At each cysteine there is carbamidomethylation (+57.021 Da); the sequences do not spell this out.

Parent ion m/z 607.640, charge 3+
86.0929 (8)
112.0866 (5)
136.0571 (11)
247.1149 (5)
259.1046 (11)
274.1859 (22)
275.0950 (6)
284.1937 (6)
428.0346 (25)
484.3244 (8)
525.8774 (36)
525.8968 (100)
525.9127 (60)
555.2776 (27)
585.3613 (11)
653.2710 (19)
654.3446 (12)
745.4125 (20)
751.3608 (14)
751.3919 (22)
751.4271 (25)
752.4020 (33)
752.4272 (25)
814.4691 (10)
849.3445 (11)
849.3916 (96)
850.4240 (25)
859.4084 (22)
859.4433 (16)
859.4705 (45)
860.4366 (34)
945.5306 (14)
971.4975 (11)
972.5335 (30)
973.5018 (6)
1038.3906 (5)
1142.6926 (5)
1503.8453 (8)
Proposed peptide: RLLTTCNIPVPS(+79.97)DVR
Estimated probability: 0.99
Other candidates: none found
Mods: phosphorylation on S12 | Chemical formula: C74H130N23O26PS | Calculated mass: 1819.9016 Da | Bond coverage: 7 of 14 | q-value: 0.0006 | Source protein: Phosphoglycerate kinase (pgk, Q8XD03) | Location: 244-258 | Neutral mass: 1819.898 Da | Order not fixed by the main ion series: R1-T4, P9-V10, P11-D13, V14-R15
What each peak is:
274.1859 → y2
653.2710 → y5
849.3916 → y7
484.3244 → b4
585.3613 → b5
745.4125 → b6
859.4433 → b7
972.5335 → b8
555.2776 → y5-H3PO4
654.3446 → y6-H3PO4
112.0866 → Imm-R-NH3

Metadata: Species: Escherichia coli. Experimental condition: extract: phosphopeptide enrichment. enzyme=trypsin. Instrument: TripleTOF 5600.